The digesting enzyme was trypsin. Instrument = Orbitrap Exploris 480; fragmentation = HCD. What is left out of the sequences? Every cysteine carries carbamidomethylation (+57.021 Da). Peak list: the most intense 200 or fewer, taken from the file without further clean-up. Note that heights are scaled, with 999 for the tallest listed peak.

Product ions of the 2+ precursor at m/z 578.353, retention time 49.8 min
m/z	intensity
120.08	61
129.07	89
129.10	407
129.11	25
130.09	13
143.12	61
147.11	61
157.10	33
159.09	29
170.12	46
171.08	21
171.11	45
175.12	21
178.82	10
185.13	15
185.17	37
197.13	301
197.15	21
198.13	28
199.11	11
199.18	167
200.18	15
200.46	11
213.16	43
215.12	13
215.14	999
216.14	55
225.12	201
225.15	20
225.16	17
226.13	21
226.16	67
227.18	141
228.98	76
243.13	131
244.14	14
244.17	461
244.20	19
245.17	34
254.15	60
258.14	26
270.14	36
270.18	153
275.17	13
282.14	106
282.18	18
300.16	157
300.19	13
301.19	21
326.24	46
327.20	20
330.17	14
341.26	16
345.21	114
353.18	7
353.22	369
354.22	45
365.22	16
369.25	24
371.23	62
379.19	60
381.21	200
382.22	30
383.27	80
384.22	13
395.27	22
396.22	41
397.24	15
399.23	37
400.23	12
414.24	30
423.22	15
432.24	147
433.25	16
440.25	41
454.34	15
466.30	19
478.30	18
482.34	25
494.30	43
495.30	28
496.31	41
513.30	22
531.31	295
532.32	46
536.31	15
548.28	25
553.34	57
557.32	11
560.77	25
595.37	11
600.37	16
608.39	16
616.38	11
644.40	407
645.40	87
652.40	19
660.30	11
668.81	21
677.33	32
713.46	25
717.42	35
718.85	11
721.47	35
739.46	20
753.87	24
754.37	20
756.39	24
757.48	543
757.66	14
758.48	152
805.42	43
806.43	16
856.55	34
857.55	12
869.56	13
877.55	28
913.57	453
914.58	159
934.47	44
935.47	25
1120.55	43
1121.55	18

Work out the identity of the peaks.
147.11,y1
244.17,y2
345.21,y3
432.24,y4
531.31,y5
644.40,y6
757.48,y7
856.55,y8
913.57,y9
243.13,b2
300.16,b3
399.23,b4
129.10,y1-H2O
130.09,y1-NH3
226.16,y2-H2O
327.20,y3-H2O
414.24,y4-H2O
513.30,y5-H2O
739.46,y7-H2O
225.12,b2-H2O
282.14,b3-H2O
381.21,b4-H2O
494.30,b5-H2O
215.14,a2
371.23,a4
143.12,int(IG-CO)
157.10,int(GV)
171.11,int(IG)
185.17,int(VI-CO)
199.11,int(TP)
199.18,int(II-CO)
213.16,int(VI)
227.18,int(II)
270.18,int(IGV)
282.18,int(IVS-H2O)
300.19,int(IVS)
326.24,int(VII)
200.18,int(II-CO) isotope
216.14,a2 isotope
226.13,b2-H2O isotope
244.14,b2 isotope
245.17,y2 isotope
382.22,b4-H2O isotope
400.23,b4 isotope
433.25,y4 isotope
495.30,b5-H2O isotope
532.32,y5 isotope
645.40,y6 isotope
758.48,y7 isotope
857.55,y8 isotope
914.58,y9 isotope

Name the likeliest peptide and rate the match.
EIGVIIVSTPK
Confidence: 99%

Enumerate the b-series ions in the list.
b2, b3 and b4.

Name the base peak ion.
The signal at m/z 215.14 is annotated a2: the first 2 residues (EI), charge 1+, minus CO.

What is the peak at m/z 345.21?
m/z 345.21 represents y3, namely the last 3 residues (TPK), charge 1+.